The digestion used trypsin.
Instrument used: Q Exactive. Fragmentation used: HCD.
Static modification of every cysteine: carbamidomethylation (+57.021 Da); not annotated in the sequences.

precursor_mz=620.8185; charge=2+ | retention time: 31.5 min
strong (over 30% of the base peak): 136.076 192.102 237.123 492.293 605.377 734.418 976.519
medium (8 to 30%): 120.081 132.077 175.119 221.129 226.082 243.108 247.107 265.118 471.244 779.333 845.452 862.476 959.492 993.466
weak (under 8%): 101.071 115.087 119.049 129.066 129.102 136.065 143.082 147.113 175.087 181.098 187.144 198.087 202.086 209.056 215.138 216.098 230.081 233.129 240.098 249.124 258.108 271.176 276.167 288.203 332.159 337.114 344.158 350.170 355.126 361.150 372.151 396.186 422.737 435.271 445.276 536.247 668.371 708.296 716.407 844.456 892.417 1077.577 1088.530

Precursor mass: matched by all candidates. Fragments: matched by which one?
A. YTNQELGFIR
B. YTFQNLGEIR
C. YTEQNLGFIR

Option A.

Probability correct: 99%
Peaks accounted for:
y1: 175.119
y2: 288.203
y3: 435.271
y4: 492.293
y5: 605.377
y6: 734.418
y7: 862.476
y8: 976.519
y9: 1077.577
b2: 265.118
y2-NH3: 271.176
y6-H2O: 716.407
y7-NH3: 845.452
y7-H2O++: 422.737
y8-NH3: 959.492
b2-H2O: 247.107
b3-H2O: 361.150
a2: 237.123
internal-TN-H2O: 198.087
internal-TN: 216.098
internal-QE-H2O: 240.098
internal-NQ: 243.108
internal-QE: 258.108
internal-TNQ: 344.158
internal-NQE: 372.151
Q immonium: 101.071
F immonium: 120.081
Y immonium: 136.076